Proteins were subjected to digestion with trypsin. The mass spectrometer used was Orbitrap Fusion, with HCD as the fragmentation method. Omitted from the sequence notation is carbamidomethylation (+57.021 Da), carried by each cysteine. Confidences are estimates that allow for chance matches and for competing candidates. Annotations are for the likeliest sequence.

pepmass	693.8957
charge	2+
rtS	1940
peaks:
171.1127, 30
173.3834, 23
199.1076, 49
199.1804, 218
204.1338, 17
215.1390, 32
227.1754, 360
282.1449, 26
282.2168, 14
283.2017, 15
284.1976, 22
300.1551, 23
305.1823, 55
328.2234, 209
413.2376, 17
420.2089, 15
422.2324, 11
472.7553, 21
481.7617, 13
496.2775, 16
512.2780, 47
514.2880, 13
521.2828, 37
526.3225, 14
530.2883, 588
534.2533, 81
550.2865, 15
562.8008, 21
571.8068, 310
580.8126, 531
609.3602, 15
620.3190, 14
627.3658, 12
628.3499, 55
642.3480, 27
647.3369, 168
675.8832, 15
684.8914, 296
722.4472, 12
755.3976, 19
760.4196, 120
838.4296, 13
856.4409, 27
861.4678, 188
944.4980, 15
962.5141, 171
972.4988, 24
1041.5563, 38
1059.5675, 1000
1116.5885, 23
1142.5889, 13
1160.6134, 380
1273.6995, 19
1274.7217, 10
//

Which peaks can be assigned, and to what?
171.1127  int(TP-CO)
199.1076  int(TP)
199.1804  a2
204.1338  y2
215.1390  int(LT)
227.1754  b2
282.1449  int(TPT-H2O)
300.1551  int(TPT)
305.1823  y3
328.2234  b3
413.2376  int(LTPT)
420.2089  y4
422.2324  y8-H2O²⁺
472.7553  y9-H2O²⁺
481.7617  y9²⁺
521.2828  y10-H2O²⁺
526.3225  b5
530.2883  y10²⁺
534.2533  y5
571.8068  y11-H2O²⁺
580.8126  y11²⁺
609.3602  b6-H2O
627.3658  b6
628.3499  y12-H2O²⁺
647.3369  y6
684.8914  p-H2O²⁺
722.4472  b7-H2O
760.4196  y7
861.4678  y8
944.4980  y9-H2O
962.5141  y9
1041.5563  y10-H2O
1059.5675  y10
1160.6134  y11
1273.6995  y12

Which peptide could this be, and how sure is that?
LLTPTTIINDTGK (prob. 99%)

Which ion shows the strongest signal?
The peak at m/z 1059.5675 is the ion y10, which here means the last 10 residues (PTTIINDTGK), charge 1+.